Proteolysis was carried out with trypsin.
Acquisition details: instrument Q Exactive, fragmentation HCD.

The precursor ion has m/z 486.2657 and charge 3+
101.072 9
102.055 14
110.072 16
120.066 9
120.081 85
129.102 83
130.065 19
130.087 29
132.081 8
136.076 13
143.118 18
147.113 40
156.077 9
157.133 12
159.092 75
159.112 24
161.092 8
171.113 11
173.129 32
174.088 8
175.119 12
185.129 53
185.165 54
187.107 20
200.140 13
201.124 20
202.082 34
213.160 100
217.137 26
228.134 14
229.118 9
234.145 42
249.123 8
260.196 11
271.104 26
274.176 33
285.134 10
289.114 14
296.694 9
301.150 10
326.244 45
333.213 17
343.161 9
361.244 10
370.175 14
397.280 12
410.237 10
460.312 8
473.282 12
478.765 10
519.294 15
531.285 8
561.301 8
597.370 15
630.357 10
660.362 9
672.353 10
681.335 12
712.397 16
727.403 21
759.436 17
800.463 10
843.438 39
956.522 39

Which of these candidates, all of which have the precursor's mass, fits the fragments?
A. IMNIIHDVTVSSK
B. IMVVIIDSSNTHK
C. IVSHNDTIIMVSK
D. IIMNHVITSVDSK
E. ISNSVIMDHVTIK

ISNSVIMDHVTIK, listed as E. Matched b and y ions per candidate: 4 for A, 2 for B, 5 for C, 3 for D and 11 for E.

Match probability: 0.99
Ions assigned:
mz,ion
110.072,imm(H)
129.102,y1-H2O
130.087,y1-NH3
147.113,y1
173.129,a2
201.124,b2
260.196,y2
271.104,int(SNS-H2O)
289.114,int(SNS)
301.150,int(NSV)
361.244,y3
460.312,y4
478.765,y8 2+
519.294,y9-H2O 2+
597.370,y5
672.353,y12 2+
712.397,y6
843.438,y7
956.522,y8